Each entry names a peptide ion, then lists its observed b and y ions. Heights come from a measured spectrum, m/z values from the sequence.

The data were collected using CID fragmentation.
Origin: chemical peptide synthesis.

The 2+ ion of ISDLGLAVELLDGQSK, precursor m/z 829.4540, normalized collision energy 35
m/z 1059.568: 100 (y10)
m/z 889.463: 92 (y8)
m/z 988.531: 84 (y9)
m/z 534.252: 81 (y5)
m/z 1124.656: 60 (b11)
m/z 647.336: 52 (y6)
m/z 769.445: 50 (b8)
m/z 760.420: 48 (y7)
m/z 1011.572: 46 (b10)
m/z 1229.674: 40 (y12)
m/z 670.377: 32 (b7)
m/z 898.488: 31 (b9)
m/z 1239.683: 29 (b12)
m/z 419.225: 27 (y4)
m/z 599.340: 26 (b6)
m/z 1424.763: 20 (b14)
m/z 1172.652: 17 (y11)
m/z 486.256: 12 (b5)
m/z 729.396: 9 (y14²⁺)
m/z 671.882: 8 (y13²⁺)
m/z 1296.705: 7 (b13)
m/z 316.150: 6 (b3)
m/z 1342.758: 6 (y13)
m/z 429.234: 5 (b4)
m/z 1511.795: 5 (b15)
m/z 362.203: 4 (y3)
m/z 772.912: 3 (y15²⁺)
m/z 1457.785: 3 (y14)
m/z 234.145: 1 (y2)

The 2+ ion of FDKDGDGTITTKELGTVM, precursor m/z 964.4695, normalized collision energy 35
m/z 889.944: 100 (b17²⁺)
m/z 833.422: 50 (y16²⁺)
m/z 678.273: 36 (b6)
m/z 1250.666: 36 (y12)
m/z 840.410: 32 (b16²⁺)
m/z 949.426: 28 (b9)
m/z 761.375: 19 (b14²⁺)
m/z 836.342: 18 (b8)
m/z 979.513: 16 (y9)
m/z 1279.616: 16 (b12)
m/z 1422.714: 16 (y14)
m/z 777.417: 15 (y7)
m/z 506.225: 12 (b4)
m/z 789.886: 12 (b15²⁺)
m/z 1050.474: 12 (b10)
m/z 1521.743: 12 (b14)
m/z 878.465: 11 (y8)
m/z 1151.521: 10 (b11)
m/z 1092.597: 8 (y10)
m/z 1408.659: 8 (b13)
m/z 391.198: 5 (b3)
m/z 704.833: 5 (b13²⁺)
m/z 769.374: 5 (y15²⁺)
m/z 890.935: 5 (y17²⁺)
m/z 1537.741: 5 (y15)
m/z 597.326: 4 (y11²⁺)
m/z 649.323: 4 (y6)
m/z 735.294: 4 (b7)
m/z 563.246: 3 (b5)
m/z 525.741: 2 (b10²⁺)
m/z 576.264: 2 (b11²⁺)
m/z 625.837: 2 (y12²⁺)
m/z 683.350: 2 (y13²⁺)
m/z 1193.645: 2 (y11)
m/z 1578.765: 2 (b15)
m/z 490.260: 1 (y9²⁺)
m/z 520.280: 1 (y5)

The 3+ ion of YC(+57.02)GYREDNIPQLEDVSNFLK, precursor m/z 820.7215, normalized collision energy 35
m/z 645.340: 100 (y11²⁺)
m/z 1171.484: 53 (b9)
m/z 1289.674: 26 (y11)
m/z 755.343: 18 (b12²⁺)
m/z 951.478: 14 (y8)
m/z 1069.032: 14 (y18²⁺)
m/z 586.245: 13 (b9²⁺)
m/z 698.801: 10 (b11²⁺)
m/z 1064.562: 9 (y9)
m/z 608.340: 8 (y5)
m/z 1157.526: 7 (b19²⁺)
m/z 926.912: 6 (b15²⁺)
m/z 521.308: 5 (y4)
m/z 707.409: 5 (y6)
m/z 970.428: 5 (b16²⁺)
m/z 1058.400: 5 (b8)
m/z 700.287: 4 (b5)
m/z 701.882: 4 (y12²⁺)
m/z 1100.984: 4 (b18²⁺)
m/z 877.378: 3 (b14²⁺)
m/z 324.101: 2 (b2)
m/z 529.703: 2 (b8²⁺)
m/z 634.772: 2 (b10²⁺)
m/z 1027.450: 2 (b17²⁺)
m/z 1192.621: 2 (y10)
m/z 944.357: 1 (b7)

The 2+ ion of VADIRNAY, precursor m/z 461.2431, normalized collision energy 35
m/z 740.405: 100 (b7)
m/z 751.373: 78 (y6)
m/z 182.081: 53 (y1)
m/z 370.706: 37 (b7²⁺)
m/z 171.113: 21 (b2)
m/z 523.262: 17 (y4)
m/z 636.346: 14 (y5)
m/z 822.410: 12 (y7)
m/z 286.140: 11 (b3)
m/z 669.368: 5 (b6)
m/z 399.224: 4 (b4)
m/z 555.325: 4 (b5)
m/z 253.118: 3 (y2)
m/z 376.190: 3 (y6²⁺)
m/z 411.709: 3 (y7²⁺)
m/z 367.161: 2 (y3)
m/z 335.188: 1 (b6²⁺)